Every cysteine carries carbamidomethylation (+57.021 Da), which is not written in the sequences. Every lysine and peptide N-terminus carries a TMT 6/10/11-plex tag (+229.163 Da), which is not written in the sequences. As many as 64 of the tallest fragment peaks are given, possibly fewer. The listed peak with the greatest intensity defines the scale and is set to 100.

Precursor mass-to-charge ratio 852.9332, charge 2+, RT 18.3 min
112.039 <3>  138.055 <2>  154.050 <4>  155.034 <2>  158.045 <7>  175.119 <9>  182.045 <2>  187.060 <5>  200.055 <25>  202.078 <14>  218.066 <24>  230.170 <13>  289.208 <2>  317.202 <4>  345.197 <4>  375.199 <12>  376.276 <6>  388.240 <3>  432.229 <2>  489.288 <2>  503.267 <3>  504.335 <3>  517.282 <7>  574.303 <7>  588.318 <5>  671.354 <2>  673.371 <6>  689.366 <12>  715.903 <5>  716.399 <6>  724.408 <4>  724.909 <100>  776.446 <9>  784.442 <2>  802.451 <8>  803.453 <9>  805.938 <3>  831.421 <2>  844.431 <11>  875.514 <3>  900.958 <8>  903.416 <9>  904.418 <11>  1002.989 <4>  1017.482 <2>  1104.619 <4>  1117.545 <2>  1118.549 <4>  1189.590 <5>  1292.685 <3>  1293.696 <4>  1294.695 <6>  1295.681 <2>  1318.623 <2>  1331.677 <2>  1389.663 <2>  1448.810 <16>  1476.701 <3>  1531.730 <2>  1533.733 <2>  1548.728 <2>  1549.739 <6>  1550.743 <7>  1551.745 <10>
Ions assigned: 230.170 (whole tag), 375.199 (y3), 689.366 (b5), 903.416 (y9), 175.119 (y1), 803.453 (b6 M+1), 802.451 (b6), 517.282 (b3), 588.318 (b4), 317.202 (b1), 388.240 (b2), 784.442 (b6-H2O), 671.354 (b5-H2O), 289.208 (a1), 1117.545 (y11), 489.288 (a3)
Rank 1: SAEATIPASASDAER (almost certain)
Modifications: only the fixed ones | Formula: C67[13C]4H118N19[15N]O28 | Error: -0.6 ppm | Matched intensity: 21% | Precursor neutral mass: 1703.852 Da | Order not fixed by the main ion series: P7-D12, A13-E14

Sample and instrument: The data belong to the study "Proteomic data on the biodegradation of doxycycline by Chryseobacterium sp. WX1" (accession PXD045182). The biological material was derived from Chryseobacterium sp. P567. Digested with trypsin. The peptide ions were fragmented by HCD; the mass spectrometer was Orbitrap Exploris 480.